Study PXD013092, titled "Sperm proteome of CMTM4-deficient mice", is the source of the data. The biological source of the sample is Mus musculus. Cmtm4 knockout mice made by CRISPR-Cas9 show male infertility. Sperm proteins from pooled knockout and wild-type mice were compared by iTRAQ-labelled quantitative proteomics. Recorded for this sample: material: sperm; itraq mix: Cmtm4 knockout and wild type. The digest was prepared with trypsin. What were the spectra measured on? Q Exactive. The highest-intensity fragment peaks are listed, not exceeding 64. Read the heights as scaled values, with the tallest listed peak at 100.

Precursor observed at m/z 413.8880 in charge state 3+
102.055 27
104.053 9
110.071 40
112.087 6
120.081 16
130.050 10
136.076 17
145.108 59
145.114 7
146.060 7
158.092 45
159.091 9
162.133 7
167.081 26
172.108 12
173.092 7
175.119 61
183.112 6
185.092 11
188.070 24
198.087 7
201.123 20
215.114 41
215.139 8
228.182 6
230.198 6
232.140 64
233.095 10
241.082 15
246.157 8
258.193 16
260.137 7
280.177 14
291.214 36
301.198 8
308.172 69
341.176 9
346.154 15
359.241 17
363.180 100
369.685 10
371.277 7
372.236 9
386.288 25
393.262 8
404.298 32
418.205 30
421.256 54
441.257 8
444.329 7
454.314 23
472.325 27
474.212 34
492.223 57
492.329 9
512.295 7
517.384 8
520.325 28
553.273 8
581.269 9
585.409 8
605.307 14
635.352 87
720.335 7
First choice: [iTRAQ4plex]-YLVDLEMGR (confidence 99%)
Molecular formula: C52[13C]3H90N13[15N]O16S; Theoretical neutral mass: 1238.6451 Da; Precursor mass error: -2.4 ppm; Bond coverage: 8 of 8; Taxon: Mus musculus
Explained peaks:
m/z 102.06: immonium E
m/z 104.05: immonium M
m/z 112.09: immonium R-NH3
m/z 136.08: immonium Y
m/z 145.11: whole tag
m/z 158.09: y1-NH3
m/z 175.12: y1
m/z 215.11: y2-NH3
m/z 232.14: y2
m/z 280.18: a1
m/z 308.17: b1
m/z 346.15: y3-NH3
m/z 363.18: y3
m/z 393.26: a2
m/z 421.26: b2
m/z 474.21: y4-H2O
m/z 492.22: y4
m/z 492.33: a3
m/z 520.33: b3
m/z 605.31: y5
m/z 635.35: b4
m/z 720.34: y6